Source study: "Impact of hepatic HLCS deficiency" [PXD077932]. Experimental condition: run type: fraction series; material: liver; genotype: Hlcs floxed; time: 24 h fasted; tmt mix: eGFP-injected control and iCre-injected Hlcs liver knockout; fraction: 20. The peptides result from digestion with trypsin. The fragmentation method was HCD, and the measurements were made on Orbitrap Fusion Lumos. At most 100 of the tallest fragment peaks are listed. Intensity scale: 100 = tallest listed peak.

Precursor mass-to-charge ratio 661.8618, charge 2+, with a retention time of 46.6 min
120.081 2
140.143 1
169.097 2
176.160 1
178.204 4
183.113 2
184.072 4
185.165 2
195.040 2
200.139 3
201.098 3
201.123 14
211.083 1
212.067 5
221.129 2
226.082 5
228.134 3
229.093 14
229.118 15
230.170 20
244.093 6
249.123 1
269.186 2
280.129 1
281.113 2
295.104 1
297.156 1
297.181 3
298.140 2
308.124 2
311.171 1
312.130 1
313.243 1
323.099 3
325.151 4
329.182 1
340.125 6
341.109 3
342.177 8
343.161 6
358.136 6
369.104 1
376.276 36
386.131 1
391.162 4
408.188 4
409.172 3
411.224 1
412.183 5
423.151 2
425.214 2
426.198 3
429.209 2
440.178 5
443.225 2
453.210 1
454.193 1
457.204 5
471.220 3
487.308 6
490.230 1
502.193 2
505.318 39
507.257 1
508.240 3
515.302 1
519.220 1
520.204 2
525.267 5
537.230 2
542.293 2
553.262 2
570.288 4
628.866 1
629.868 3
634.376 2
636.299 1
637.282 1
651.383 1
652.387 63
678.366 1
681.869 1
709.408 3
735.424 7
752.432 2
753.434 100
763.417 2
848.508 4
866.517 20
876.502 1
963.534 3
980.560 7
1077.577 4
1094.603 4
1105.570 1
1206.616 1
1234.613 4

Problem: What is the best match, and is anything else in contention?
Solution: VENNLTFEK[+229.1629]
Assignment confidence: 99%

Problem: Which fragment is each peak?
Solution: 120.081 [F immonium], 200.139 [int(NL-CO)], 201.098 [int(NN-CO)], 201.123 [a2], 221.129 [int(TF-CO)], 226.082 [int(EN-H2O)], 228.134 [int(NL)], 229.093 [int(NN)], 229.118 [b2], 230.170 [whole tag], 244.093 [int(EN)], 249.123 [int(TF)], 311.171 [int(NLT-H2O)], 325.151 [b3-H2O], 329.182 [int(NLT)], 340.125 [int(ENN-H2O)], 342.177 [int(NNL)], 343.161 [b3], 358.136 [int(ENN)], 376.276 [y1], 429.209 [a4], 440.178 [b4-NH3], 443.225 [int(NNLT)], 457.204 [b4], 471.220 [int(ENNL)], 487.308 [y2-H2O], 505.318 [y2], 542.293 [a5], 553.262 [b5-NH3], 570.288 [b5], 634.376 [y3-H2O], 652.387 [y3], 735.424 [y4-H2O], 753.434 [y4], 848.508 [y5-H2O], 866.517 [y5], 963.534 [y6-NH3], 980.560 [y6], 1077.577 [y7-NH3], 1094.603 [y7], 1206.616 [y8-NH3]

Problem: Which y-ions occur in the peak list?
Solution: y1, y2, y3, y4, y5, y6 and y7.